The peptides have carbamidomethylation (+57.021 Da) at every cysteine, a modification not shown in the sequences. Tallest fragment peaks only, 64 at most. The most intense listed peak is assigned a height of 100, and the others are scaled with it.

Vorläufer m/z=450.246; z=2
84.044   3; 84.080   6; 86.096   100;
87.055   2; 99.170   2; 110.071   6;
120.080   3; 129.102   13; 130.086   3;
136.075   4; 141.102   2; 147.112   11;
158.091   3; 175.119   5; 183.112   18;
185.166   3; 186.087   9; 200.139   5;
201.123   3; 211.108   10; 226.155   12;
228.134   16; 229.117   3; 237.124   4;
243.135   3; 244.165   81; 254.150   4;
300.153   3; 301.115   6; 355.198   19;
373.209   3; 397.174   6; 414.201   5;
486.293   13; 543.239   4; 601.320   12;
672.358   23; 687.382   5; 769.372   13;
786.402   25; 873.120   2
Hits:
1. LNADIEPK (99%)
Explained intensity: 87%
Cleavages seen: 7 of 7
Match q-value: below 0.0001
Protein match: Myosin-D (Q9XYF6)
Position in protein: 449-456
Measured neutral mass: 898.477 Da
Residues the ladder does not order: none
Assignments: 86.096 [L/I immonium], 244.165 [y2], 786.402 [y7], 672.358 [y6], 355.198 [y3-H2O], 228.134 [b2], 769.372 [y7-NH3], 129.102 [y1-H2O], 486.293 [y4], 226.155 [y2-H2O], 601.320 [y5], 147.112 [y1], 211.108 [b2-NH3], 186.087 [int NA], 301.115 [int NAD], 84.080 [K-NH3 immonium], 397.174 [b4-NH3], 414.201 [b4], 200.139 [a2], 373.209 [y3], 300.153 [int ADI], 130.086 [y1-NH3], 158.091 [int NA-CO], 201.123 [int DI-CO], 229.117 [int DI], 84.044 [E-H2O immonium], 243.135 [int IE], 87.055 [N immonium]

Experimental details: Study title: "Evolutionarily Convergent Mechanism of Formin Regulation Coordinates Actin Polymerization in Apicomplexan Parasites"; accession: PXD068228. Origin (species): Toxoplasma gondii ME49. Recorded for this sample: strain: ME49; extract: in-gel tryptic digest. The enzyme used for digestion was trypsin. Mass spectrometer: Orbitrap Eclipse.